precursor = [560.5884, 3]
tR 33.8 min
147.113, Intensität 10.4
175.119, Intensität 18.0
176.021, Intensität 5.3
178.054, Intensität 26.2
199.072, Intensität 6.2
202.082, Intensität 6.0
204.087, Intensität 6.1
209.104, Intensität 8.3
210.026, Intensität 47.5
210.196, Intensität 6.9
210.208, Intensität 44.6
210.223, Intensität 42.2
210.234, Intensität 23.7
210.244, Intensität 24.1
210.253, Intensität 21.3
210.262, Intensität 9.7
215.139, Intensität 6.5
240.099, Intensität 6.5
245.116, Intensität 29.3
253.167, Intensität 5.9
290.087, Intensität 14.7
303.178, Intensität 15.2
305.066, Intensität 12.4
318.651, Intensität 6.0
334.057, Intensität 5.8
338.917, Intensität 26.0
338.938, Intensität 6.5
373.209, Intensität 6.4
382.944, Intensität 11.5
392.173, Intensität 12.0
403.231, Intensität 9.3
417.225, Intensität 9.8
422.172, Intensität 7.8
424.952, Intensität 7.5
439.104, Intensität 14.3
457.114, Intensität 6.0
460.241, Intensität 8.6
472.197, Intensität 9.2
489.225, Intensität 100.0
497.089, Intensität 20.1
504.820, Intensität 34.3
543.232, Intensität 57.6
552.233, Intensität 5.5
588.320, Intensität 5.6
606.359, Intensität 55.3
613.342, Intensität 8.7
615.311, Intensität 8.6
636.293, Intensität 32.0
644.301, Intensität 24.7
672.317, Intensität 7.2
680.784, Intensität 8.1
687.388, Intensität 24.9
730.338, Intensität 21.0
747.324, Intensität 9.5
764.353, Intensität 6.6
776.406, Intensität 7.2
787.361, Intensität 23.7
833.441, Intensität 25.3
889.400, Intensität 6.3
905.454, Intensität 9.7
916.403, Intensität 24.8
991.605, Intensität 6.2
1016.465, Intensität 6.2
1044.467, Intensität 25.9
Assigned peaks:
m/z 175.119: y(1) +R
m/z 392.173: y(3) +GC[+57.0215]
m/z 489.225: y(4) +P
m/z 245.116: y(4)²⁺
m/z 636.293: y(5) +F
m/z 318.651: y(5)²⁺
m/z 764.353: y(6) +Q
m/z 615.311: b(5)
m/z 730.338: b(6) +D
m/z 787.361: b(7) +G
m/z 916.403: b(8) +E
m/z 1044.467: b(9) +Q
m/z 472.197: y(4)-NH3
m/z 747.324: y(6)-NH3
m/z 253.167: b(2)-NH3
m/z 1016.465: a(9)
Best candidate: LREESDGEQFPGC[+57.0215]R (prob. 99%)
Modifications: carbamidomethylation on C13
Chemical formula: C68H106N22O26S
Monoisotopic mass: 1678.7369 Da
Precursor error: +3.8 ppm
Share of listed intensity explained: 31%
Backbone bonds with an ion: 8 of 13
Observed mass: 1678.743 Da
Residues whose order the peaks leave open: L1-S5, G12-C13

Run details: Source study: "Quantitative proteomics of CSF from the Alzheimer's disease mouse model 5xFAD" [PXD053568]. Sample species: Mus musculus. The study tests how amyloid pathology in the 5xFAD Alzheimer's disease mouse model changes the cerebrospinal fluid proteome, using an improved CSF collection method. CSF from 7-month-old 5xFAD mice and wild-type littermates (n = 5 each) was analysed by label-free LC-MS/MS with both data-dependent and data-independent acquisition. Recorded for this sample: material: cerebrospinal fluid. Digestion: trypsin. MS/MS on Q Exactive HF, fragmentation by HCD.